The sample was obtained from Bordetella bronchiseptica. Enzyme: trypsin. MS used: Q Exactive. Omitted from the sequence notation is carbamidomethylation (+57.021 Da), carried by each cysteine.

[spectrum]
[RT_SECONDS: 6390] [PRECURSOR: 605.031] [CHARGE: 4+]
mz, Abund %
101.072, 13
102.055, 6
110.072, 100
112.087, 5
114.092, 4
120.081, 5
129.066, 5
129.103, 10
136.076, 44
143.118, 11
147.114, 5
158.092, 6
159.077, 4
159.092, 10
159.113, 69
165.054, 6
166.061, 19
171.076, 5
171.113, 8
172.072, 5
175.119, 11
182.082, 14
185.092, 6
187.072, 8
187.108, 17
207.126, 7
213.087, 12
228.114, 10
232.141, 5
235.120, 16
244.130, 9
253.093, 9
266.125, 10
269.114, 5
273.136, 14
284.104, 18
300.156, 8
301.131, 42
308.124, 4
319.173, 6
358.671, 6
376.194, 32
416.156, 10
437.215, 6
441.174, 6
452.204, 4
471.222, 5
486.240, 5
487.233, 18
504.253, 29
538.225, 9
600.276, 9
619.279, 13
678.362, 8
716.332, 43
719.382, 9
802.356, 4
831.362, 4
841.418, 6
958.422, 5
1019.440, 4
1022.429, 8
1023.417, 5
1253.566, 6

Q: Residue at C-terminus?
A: That is arginine (R).

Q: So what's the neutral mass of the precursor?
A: Subtract 1.00728 from the m/z and multiply the result by 4: 2416.095 Da.

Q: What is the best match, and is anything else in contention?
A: YHDALLGAHWPHSTDPDQGSGR (prob. 99%)

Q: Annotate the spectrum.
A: 110.072 is imm H; 136.076 is imm Y; 716.332 is y7; 301.131 is b2; 376.194 is y4; 504.253 is y5; 235.120 is int. PH; 273.136 is a2; 101.072 is imm Q; 619.279 is y6; 213.087 is int. DP; 143.118 is int. LG-CO; 175.119 is y1; 266.125 is int. GAH; 159.092 is imm W; 416.156 is b3; 253.093 is int. HD; 538.225 is int. PHSTD; 600.276 is b5; 300.156 is int. DAL; 171.113 is int. LG; 187.072 is int. DA; 207.126 is int. PH-CO; 319.173 is y3; 358.671 is y7²⁺; 841.418 is b8; 437.215 is int. HDAL; 441.174 is int. HSTD; 185.092 is int. DP-CO; 158.092 is y1-NH3; 232.141 is y2; 129.066 is int. GA; 486.240 is y5-H2O; 112.087 is imm R-NH3; 452.204 is int. GAHW; 831.362 is y8; 1019.440 is y10; 159.077 is int. DA-CO

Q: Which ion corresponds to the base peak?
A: The ion imm H gives the peak at m/z 110.072; it corresponds to the immonium ion of histidine.

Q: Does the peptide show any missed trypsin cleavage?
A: None were missed.